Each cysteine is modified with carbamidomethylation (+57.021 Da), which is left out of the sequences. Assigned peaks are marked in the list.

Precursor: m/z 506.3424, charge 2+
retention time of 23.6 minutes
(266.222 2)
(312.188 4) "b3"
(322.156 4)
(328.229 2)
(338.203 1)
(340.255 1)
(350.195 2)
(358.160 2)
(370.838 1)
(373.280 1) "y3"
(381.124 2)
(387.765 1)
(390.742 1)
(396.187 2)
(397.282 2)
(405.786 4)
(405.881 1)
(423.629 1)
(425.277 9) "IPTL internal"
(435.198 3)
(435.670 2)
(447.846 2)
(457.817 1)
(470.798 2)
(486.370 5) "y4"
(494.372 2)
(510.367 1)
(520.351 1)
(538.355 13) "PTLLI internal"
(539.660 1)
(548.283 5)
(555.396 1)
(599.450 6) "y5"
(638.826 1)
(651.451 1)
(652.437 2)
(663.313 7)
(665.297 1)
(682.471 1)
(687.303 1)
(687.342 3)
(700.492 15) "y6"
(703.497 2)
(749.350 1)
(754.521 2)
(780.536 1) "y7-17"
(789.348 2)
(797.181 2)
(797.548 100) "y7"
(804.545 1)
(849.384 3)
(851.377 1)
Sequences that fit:
- TIPTLLIIK (confidence 98%)
Precursor mass error: -3.7 ppm; Backbone bonds with an ion: 5 of 8

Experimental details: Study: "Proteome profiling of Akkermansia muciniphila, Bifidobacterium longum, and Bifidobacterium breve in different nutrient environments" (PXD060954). Organism: Akkermansia muciniphila ATCC BAA-835. Sample details: strain: ATCC BAA-835; treatment: monoculture; medium: BHI base medium; material: cell pellet; time: 24 h. Digestion of the proteins employed trypsin. Spectra were acquired on timsTOF Pro.